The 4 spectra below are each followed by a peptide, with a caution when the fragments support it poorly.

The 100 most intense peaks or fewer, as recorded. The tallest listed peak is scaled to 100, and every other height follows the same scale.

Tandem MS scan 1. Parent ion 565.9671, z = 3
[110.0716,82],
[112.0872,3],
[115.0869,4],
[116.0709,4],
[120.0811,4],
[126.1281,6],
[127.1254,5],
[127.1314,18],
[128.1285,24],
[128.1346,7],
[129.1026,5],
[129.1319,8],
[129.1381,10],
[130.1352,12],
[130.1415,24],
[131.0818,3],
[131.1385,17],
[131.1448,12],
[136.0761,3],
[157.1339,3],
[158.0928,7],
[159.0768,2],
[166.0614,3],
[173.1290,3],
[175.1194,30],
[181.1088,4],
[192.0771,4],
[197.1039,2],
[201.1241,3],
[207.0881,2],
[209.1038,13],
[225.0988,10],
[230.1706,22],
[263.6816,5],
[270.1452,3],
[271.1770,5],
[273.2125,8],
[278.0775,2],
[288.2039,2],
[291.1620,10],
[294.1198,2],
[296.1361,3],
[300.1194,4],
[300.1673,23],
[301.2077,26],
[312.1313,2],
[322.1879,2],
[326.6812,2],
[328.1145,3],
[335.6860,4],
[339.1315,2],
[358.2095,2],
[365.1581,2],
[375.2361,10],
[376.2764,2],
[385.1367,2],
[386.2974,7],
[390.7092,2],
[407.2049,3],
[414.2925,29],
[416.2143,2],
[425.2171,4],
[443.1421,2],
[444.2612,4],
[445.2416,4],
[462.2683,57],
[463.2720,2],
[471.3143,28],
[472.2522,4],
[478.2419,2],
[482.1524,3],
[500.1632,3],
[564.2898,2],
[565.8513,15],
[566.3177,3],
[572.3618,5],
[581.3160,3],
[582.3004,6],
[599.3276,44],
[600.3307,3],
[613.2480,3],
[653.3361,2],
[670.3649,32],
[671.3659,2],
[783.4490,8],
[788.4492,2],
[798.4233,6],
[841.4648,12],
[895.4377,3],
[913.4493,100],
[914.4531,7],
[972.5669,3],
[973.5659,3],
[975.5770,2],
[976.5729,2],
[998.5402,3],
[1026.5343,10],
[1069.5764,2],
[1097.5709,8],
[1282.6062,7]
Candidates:
* [TMT6plex]-AIGTD[Dehydrated]EDLAHSSIR - moderate
* [TMT6plex]-AIGTDE[Dehydrated]DLAHSSIR - very low
* [TMT6plex]-AIGTDED[Dehydrated]LAHSSIR - very low
Species: Drosophila melanogaster; Observed mass: 1694.879 Da
Ions assigned (best match): 913.45 is b7 | 110.07 is immonium H | 462.27 is y4 | 599.33 is y5 | 670.36 is y6 | 175.12 is y1 | 414.29 is b2 | 471.31 is b3 | 301.21 is b1 | 130.14 is tag reporter | 128.13 is tag reporter | 300.17 is y5²⁺ | 230.17 is tag ion | 127.13 is tag reporter | 131.14 is tag reporter | 209.10 is int. AH | 130.14 is tag reporter | 131.14 is tag reporter | 375.24 is y3 | 1026.53 is b8 | 291.16 is y5-H2O²⁺ | 225.10 is int. HS | 129.14 is tag reporter | 273.21 is a1 | 1097.57 is b9 | 783.45 is y7 | 129.13 is tag reporter | 128.13 is tag reporter | 386.30 is a2 | 158.09 is y1-NH3 | 914.45 is b7 isotope | 1282.61 is y12 | 126.13 is tag reporter | 582.30 is y5-NH3 | 798.42 is b6 | 572.36 is b4 | 127.13 is tag reporter | 271.18 is y2-NH3 | 444.26 is y4-H2O | 181.11 is int. AH-CO | 335.69 is y6²⁺ | 425.22 is int. HSSI | 445.24 is y4-NH3 | 581.32 is y5-H2O | 173.13 is int. SI-CO | 328.11 is int. TD[Dehydrated]E | 112.09 is immonium R-NH3 | 131.08 is int. GT-CO | 998.54 is a8 | 296.14 is int. AHS | 201.12 is int. SI | 895.44 is b7-H2O | 600.33 is y5 isotope | 326.68 is y6-H2O²⁺ | 288.20 is y2 | 1069.58 is a9 | 443.14 is int. TD[Dehydrated]ED | 358.21 is y3-NH3 | 653.34 is y6-NH3 | 159.08 is int. GT | 671.37 is y6 isotope | 322.19 is int. LAH | 197.10 is int. HS-CO | 294.12 is int. HSS-H2O | 312.13 is int. HSS | 207.09 is int. HS-H2O | 385.14 is int. GTD[Dehydrated]E | 463.27 is y4 isotope

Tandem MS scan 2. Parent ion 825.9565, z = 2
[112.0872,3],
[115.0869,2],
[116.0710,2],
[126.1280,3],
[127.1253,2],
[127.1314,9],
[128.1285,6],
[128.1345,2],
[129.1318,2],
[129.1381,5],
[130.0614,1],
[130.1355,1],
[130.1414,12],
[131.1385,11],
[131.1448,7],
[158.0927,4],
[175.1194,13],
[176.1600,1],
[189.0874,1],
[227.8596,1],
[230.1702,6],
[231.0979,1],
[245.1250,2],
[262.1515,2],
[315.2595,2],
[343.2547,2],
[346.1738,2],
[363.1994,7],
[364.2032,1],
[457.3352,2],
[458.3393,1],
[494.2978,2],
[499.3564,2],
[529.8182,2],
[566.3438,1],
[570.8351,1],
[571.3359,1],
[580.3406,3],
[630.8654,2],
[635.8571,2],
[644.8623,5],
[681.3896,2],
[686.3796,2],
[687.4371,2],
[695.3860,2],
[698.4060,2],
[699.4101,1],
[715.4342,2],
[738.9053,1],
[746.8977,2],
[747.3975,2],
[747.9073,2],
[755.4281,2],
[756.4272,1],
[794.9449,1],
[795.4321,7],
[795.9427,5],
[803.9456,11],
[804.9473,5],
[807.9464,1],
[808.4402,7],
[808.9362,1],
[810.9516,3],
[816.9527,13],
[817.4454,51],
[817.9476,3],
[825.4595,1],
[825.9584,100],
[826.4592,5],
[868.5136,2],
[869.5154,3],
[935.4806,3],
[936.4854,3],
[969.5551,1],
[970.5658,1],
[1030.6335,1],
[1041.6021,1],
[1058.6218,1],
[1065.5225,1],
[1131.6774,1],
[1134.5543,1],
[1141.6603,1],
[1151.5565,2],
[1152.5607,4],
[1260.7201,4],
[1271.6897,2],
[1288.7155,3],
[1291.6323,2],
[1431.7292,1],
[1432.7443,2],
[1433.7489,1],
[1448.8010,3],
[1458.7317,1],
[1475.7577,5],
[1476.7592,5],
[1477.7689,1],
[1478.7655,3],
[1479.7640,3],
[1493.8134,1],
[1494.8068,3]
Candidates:
* [TMT6plex]-LRSEGLTATETSR via the M+1 peak - very high
Chemical formula: C65[13C]4H121N20[15N]O25; Observed mass: 1649.898 Da (M+1 peak)
Ions assigned: 825.96 is precursor²⁺ isotope | 175.12 is y1 | 130.14 is tag reporter | 131.14 is tag reporter | 127.13 is tag reporter | 363.20 is y3 | 131.14 is tag reporter | 128.13 is tag reporter | 230.17 is tag ion | 826.46 is precursor²⁺ 2nd isotope | 129.14 is tag reporter | 1152.56 is y11 isotope | 158.09 is y1-NH3 | 936.49 is y9 isotope | 126.13 is tag reporter | 112.09 is immonium R-NH3 | 935.48 is y9 | 869.52 is b6-NH3 isotope | 245.13 is y2-NH3 | 127.13 is tag reporter | 343.25 is b1 | 499.36 is b2 | 262.15 is y2 | 715.43 is b4 | 346.17 is y3-NH3 | 1151.56 is y11 | 129.13 is tag reporter | 315.26 is a1 | 128.13 is tag reporter | 698.41 is b4-NH3 | 868.51 is b6-NH3 | 755.43 is b5-NH3 | 687.44 is a4 | 364.20 is y3 isotope | 699.41 is b4-NH3 isotope | 570.84 is b9-H2O²⁺ | 130.14 is tag reporter | 970.57 is b7-NH3 isotope | 571.34 is b9-H2O²⁺ isotope | 756.43 is b5-NH3 isotope | 825.46 is precursor²⁺ | 969.56 is b7-NH3

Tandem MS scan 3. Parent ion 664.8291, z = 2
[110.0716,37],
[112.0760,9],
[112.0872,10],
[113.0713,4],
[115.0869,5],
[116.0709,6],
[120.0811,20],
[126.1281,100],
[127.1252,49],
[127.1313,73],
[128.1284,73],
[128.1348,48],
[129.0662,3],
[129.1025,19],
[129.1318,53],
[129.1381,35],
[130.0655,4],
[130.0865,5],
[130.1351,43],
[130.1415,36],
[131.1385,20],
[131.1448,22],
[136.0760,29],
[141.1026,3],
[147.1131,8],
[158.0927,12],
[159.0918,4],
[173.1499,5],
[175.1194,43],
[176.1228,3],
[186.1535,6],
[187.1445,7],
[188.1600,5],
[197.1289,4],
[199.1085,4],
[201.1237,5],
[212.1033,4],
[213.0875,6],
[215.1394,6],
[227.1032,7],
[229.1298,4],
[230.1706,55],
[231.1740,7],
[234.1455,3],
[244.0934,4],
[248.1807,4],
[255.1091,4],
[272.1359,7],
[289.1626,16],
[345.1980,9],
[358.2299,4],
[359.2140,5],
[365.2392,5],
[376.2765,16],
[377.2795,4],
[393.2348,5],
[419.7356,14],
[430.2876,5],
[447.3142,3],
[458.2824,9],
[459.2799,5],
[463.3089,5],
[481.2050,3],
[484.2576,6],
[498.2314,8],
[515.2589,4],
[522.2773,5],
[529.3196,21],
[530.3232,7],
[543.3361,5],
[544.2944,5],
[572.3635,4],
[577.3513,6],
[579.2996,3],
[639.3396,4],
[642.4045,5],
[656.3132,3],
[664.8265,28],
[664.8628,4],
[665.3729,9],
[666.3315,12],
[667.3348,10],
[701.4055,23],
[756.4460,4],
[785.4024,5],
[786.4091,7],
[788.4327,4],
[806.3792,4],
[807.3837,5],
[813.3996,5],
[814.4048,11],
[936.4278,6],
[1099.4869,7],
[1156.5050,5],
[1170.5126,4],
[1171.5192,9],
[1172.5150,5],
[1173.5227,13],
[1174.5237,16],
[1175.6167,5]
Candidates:
* [TMT6plex]-YEGSFPENR via the M+1 peak - very high
Chemical formula: C56[13C]4H87N14[15N]O19; Species: Drosophila melanogaster; Observed mass: 1327.644 Da (M+1 peak)
Ions assigned: 126.13 is tag reporter | 127.13 is tag reporter | 128.13 is tag reporter | 230.17 is tag ion | 129.13 is tag reporter | 127.13 is tag reporter | 128.13 is tag reporter | 175.12 is y1 | 130.14 is tag reporter | 130.14 is tag reporter | 129.14 is tag reporter | 136.08 is immonium Y | 131.14 is tag reporter | 131.14 is tag reporter | 120.08 is immonium F | 289.16 is y2 | 158.09 is y1-NH3 | 814.40 is b5 isotope | 112.09 is immonium R-NH3 | 498.23 is y4-NH3 | 272.14 is y2-NH3 | 786.41 is a5 isotope | 231.17 is tag ion isotope | 365.24 is a1 | 807.38 is y7 isotope | 813.40 is b5 | 522.28 is b2 | 785.40 is a5 | 393.23 is b1 | 515.26 is y4 | 806.38 is y7 | 176.12 is y1 isotope | 579.30 is b3

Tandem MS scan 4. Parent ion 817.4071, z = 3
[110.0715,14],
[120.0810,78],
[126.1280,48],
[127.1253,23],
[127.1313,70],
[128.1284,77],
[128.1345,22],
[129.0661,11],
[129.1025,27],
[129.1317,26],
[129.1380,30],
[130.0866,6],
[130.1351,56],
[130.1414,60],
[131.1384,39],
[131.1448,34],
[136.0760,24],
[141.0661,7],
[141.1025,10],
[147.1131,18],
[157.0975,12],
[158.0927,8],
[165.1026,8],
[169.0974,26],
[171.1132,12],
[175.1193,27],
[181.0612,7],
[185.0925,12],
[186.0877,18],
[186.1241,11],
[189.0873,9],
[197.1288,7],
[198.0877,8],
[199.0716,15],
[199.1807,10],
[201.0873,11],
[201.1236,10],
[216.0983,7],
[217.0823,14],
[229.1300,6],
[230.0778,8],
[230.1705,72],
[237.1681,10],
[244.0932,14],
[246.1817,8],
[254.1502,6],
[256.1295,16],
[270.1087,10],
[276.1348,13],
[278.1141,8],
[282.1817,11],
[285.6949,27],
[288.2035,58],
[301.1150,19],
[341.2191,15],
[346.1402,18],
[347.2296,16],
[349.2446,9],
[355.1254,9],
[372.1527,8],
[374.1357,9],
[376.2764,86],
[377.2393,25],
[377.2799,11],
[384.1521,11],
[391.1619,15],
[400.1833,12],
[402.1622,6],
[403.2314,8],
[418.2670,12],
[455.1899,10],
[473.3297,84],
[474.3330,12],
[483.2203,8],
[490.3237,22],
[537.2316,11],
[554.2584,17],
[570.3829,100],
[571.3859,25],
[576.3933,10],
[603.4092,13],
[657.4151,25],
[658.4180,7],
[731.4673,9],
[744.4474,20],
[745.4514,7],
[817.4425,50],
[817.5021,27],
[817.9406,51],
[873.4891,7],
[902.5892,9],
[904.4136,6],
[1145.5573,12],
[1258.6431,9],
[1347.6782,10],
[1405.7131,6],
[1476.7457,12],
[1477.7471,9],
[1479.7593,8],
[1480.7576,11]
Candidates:
* DTFQDFAQSPAIAGGAESSPPK[TMT6plex] - very high
Chemical formula: C105[13C]4H165N26[15N]O37; Species: Drosophila melanogaster; Observed mass: 2449.199 Da
Ions assigned: 570.38 is y3 | 376.28 is y1 | 473.33 is y2 | 120.08 is immonium F | 128.13 is tag reporter | 230.17 is tag ion | 127.13 is tag reporter | 130.14 is tag reporter | 130.14 is tag reporter | 126.13 is tag reporter | 131.14 is tag reporter | 131.14 is tag reporter | 129.14 is tag reporter | 285.69 is y3²⁺ | 129.13 is tag reporter | 657.42 is y4 | 571.39 is y3 isotope | 127.13 is tag reporter | 128.13 is tag reporter | 744.45 is y5 | 186.09 is int. AGG | 346.14 is b3-H2O | 256.13 is int. SPA | 199.07 is b2-H2O | 391.16 is int. FQD | 217.08 is b2 | 474.33 is y2 isotope | 282.18 is int. PAI | 377.28 is y1 isotope | 237.17 is y2²⁺ | 189.09 is a2 | 873.49 is y6 | 745.45 is y5 isotope | 658.42 is y4 isotope

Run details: Sample: Drosophila melanogaster. The sample: extract: iPOND streptavidin pull-down of EdU-labelled nascent chromatin; multiplexed conditions: EdU pulse and thymidine chase replicates. For digestion, trypsin was used. Peptide fragmentation: HCD.